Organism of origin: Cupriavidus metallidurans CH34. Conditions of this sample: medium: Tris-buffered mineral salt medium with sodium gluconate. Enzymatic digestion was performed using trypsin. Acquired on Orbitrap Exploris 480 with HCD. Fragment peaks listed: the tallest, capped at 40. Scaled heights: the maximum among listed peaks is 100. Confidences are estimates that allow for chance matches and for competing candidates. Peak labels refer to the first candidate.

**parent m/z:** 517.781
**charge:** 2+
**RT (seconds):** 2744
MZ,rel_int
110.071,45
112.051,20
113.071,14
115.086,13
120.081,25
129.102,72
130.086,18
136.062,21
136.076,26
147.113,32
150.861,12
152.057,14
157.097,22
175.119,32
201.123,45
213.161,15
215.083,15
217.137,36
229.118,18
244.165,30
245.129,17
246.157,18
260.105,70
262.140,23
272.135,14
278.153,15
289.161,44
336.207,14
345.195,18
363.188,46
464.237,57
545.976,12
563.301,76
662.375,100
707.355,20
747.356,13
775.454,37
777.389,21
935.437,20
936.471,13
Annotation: {"y1-H2O": 129.102, "y1-NH3": 130.086, "y1": 147.113, "b3": 260.105, "y2": 262.140, "y3": 363.188, "y4": 464.237, "y5": 563.301, "y6": 662.375, "y7": 775.454}
Call: AGMIVVTTDK (firm, 99%)
Mods: none
Theoretical neutral mass: 1033.5478 Da
Share of listed intensity explained: 45%
Bonds covered: 7 of 9
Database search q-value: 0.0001
Residues the ladder does not order: A1-M3